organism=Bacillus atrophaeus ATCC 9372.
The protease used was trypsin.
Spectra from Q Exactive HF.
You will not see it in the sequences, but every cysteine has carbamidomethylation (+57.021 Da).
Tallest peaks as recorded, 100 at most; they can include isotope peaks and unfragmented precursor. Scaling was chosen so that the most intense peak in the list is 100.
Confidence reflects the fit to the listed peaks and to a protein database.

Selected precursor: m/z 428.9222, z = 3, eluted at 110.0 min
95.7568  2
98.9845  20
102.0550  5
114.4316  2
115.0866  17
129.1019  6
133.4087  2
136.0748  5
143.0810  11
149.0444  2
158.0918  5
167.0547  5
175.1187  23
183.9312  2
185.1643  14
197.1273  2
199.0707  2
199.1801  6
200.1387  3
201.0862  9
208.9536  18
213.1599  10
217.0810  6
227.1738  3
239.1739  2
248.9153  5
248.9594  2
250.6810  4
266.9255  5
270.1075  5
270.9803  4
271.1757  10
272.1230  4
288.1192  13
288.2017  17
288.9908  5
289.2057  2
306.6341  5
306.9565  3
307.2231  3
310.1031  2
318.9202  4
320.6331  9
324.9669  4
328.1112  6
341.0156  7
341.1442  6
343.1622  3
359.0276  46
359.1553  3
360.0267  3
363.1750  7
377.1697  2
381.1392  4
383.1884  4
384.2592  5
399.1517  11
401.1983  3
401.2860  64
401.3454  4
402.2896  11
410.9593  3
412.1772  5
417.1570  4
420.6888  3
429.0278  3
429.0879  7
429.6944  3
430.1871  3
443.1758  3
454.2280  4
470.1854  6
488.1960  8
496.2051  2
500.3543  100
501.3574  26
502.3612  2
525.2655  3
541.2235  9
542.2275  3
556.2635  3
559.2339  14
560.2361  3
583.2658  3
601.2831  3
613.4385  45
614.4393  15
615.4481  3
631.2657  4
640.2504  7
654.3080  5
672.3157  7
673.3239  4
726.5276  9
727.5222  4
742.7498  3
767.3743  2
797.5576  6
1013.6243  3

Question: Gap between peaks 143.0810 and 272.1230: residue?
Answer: Subtraction gives 129.0420, which matches the residue mass of glutamate (E) (129.0426).

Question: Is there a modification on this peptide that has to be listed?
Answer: Nope.

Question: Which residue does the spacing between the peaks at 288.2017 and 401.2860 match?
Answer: Gap 113.0843: leucine or isoleucine (L/I), residue mass 113.0841.

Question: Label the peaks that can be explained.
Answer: 102.0550 E immonium, 115.0866 a2, 143.0810 b2, 158.0918 y1-17, 175.1187 y1, 185.1643 internal-IV-28, 199.0707 internal-ES-18, 199.1801 internal-LI-28, 201.0862 internal-AE, 213.1599 internal-IV, 217.0810 internal-ES, 227.1738 internal-LI, 250.6810 y4^2, 270.1075 internal-AES-18, 271.1757 y2-17, 272.1230 b3, 288.1192 internal-AES, 288.2017 y2, 289.2057 y2 isotope, 307.2231 y5^2, 341.1442 b4-18, 359.1553 b4, 384.2592 y3-17, 401.2860 y3, 402.2896 y3 isotope, 417.1570 internal-AESE, 470.1854 b5-18, 488.1960 b5, 500.3543 y4, 501.3574 y4 isotope, 502.3612 y4 2nd isotope, 541.2235 b6-18, 542.2275 b6-18 isotope, 559.2339 b6, 560.2361 b6 isotope, 613.4385 y5, 614.4393 y5 isotope, 615.4481 y5 2nd isotope, 654.3080 b7-18, 672.3157 b7, 673.3239 b7 isotope, 726.5276 y6, 797.5576 y7, 1013.6243 y9

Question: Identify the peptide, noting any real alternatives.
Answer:
1. AAESEALIVLLR, 0.99